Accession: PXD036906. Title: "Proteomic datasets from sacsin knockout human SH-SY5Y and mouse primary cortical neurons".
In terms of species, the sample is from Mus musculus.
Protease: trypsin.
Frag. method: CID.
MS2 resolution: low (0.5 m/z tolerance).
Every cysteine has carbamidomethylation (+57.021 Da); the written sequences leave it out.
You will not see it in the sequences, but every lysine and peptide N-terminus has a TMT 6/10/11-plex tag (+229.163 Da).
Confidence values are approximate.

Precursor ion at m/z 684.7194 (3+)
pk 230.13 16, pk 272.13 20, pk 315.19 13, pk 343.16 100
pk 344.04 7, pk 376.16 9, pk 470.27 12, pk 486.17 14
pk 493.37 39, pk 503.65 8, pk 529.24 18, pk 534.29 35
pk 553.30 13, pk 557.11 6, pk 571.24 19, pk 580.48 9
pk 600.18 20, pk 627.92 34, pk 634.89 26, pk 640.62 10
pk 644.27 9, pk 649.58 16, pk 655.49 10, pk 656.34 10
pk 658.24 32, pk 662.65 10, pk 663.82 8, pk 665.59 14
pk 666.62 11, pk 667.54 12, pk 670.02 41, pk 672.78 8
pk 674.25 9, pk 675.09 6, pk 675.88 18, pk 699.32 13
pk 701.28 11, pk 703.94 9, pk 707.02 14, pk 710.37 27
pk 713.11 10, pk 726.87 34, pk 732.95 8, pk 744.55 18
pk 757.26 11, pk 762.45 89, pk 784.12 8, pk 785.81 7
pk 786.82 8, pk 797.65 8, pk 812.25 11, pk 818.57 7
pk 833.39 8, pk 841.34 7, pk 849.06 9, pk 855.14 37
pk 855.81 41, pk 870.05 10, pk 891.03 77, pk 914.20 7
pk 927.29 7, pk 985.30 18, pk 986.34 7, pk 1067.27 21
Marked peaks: [(272.13, "y2"), (343.16, "y3"), (529.24, "y4"), (713.11, "y6"), (486.17, "y9(2+)"), (1067.27, "y10"), (534.29, "y10(2+)"), (699.32, "b5"), (914.20, "b7"), (985.30, "b8"), (493.37, "b8(2+)"), (634.89, "b11(2+)"), (670.02, "b12(2+)"), (762.45, "b14(2+)"), (855.81, "b15(2+)"), (891.03, "b16(2+)"), (600.18, "y5 or b4"), (726.87, "y14(2+) or b13(2+)"), (986.34, "b8 13C")]
Assignment: GLSLVSQAPGEALAWAPR
Probability correct: 99%
Elemental formula: C90[13C]4H151N24[15N]O26 | Theoretical neutral mass: 2051.1367 Da | Mass error: -0.1 ppm | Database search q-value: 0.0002 | Protein match: tRNA endonuclease ANKZF1 (Ankzf1, Q80UU1) | Protein's organism: Mus musculus | Order not fixed by the main ion series: G1-V5, S6-Q7, G10-E11, L13-A14, P17-R18